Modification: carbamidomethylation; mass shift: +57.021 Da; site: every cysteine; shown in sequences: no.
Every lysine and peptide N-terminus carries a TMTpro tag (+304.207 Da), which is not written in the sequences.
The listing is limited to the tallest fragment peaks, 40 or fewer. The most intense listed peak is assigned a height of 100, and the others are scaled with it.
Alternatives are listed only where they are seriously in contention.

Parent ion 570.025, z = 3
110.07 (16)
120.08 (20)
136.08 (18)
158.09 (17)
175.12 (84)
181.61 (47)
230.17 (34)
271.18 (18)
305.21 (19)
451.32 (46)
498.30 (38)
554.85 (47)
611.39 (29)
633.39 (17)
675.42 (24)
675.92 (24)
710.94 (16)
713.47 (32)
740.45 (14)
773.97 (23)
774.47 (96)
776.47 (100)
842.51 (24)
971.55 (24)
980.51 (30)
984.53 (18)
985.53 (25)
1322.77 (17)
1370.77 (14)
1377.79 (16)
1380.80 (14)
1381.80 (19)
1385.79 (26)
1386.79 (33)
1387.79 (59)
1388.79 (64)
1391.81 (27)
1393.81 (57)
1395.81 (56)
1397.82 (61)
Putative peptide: KEELLQALR
Reliability: 0.99
Modified residues: only the fixed ones
Chemical formula: C64[13C]14H136N16[15N]4O21
Calculated monoisotopic mass: 1707.0540 Da
Intensity explained: 29%
Cleavages seen: 8 of 8
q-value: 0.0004
Protein: Exonuclease 3'-5' domain-containing protein 2 (EXD2, Q9NVH0)
Location: 520-528
Protein's organism: Homo sapiens
Neutral mass: 1707.053 Da
Matched peaks: 158.09 y1-NH3, 175.12 y1, 271.18 y2-NH3, 305.21 cleaved tag, 498.30 b3(2+), 554.85 b4(2+), 611.39 b5(2+), 675.42 b6(2+), 675.92 b6(2+) iso1, 710.94 b7(2+), 713.47 y6, 842.51 y7, 971.55 y8

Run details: Derived from Homo sapiens. Recorded for this sample: material: Merkel cell carcinoma cells. The protease here was trypsin. MS/MS on Orbitrap Eclipse, fragmentation by HCD.